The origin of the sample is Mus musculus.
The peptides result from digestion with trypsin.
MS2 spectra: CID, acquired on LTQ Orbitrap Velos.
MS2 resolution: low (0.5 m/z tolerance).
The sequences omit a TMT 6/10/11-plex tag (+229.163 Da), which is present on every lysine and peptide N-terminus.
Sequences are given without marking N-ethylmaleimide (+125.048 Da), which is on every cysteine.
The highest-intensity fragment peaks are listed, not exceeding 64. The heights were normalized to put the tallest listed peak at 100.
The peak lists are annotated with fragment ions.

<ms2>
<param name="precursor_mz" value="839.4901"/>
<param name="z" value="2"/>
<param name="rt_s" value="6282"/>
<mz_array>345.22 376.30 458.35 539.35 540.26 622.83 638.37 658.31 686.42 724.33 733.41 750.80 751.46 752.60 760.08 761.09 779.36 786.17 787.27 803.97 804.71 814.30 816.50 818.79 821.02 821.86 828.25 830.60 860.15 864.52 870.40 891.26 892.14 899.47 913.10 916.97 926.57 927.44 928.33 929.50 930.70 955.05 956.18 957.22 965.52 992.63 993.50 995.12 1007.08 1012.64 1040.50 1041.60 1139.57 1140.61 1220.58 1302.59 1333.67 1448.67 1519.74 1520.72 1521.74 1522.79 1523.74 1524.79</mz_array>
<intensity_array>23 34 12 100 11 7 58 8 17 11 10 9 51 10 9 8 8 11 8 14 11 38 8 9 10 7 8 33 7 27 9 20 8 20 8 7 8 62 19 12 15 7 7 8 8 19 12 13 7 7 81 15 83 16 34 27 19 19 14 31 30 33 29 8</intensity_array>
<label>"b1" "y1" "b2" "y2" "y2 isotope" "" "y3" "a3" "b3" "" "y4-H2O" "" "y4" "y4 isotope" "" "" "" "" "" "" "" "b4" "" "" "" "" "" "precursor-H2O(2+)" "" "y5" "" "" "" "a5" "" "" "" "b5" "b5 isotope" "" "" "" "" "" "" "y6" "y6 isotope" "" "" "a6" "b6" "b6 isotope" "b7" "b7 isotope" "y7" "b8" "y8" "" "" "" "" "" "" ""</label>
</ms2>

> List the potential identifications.
* DLCQLLVYK: 99%

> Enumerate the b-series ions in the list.
b1, b2, b3, b4, b5, b6, b7 and b8.

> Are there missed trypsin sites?
Zero missed sites.

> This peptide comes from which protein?
Growth factor receptor-bound protein 10 (Grb10, Q60760), residues 220 to 228.